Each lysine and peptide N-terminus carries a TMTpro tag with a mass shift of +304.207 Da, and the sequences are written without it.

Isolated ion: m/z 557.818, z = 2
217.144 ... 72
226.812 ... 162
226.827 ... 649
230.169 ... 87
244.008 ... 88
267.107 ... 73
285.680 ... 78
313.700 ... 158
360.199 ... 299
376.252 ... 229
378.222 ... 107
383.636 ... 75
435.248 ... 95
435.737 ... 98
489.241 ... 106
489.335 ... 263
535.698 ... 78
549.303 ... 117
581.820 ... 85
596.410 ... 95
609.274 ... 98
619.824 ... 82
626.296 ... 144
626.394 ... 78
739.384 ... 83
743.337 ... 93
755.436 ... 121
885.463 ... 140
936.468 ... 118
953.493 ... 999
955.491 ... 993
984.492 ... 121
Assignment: AIHENAR (99%)
Elemental formula: C41[13C]7H80N14[15N]2O14
Explained intensity: 29%
Bonds covered: 5 of 6
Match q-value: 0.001
Organism: Bdellovibrio bacteriovorus
Observed mass: 1113.621 Da
Order not shown by the fragments: A6-R7
Annotation:
360.199 → y3+
376.252 → b1+
378.222 → b4++
435.248 → b5++
489.241 → y4+
489.335 → b2+
549.303 → parent-NH3++
609.274 → y5-NH3+
626.296 → y5+
626.394 → b3+
739.384 → y6+
755.436 → b4+

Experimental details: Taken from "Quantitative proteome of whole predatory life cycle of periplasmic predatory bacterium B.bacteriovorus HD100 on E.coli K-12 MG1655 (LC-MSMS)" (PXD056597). The sample was obtained from Bdellovibrio bacteriovorus HD100. The digest was prepared with trypsin. Spectra were acquired on Orbitrap Fusion Lumos.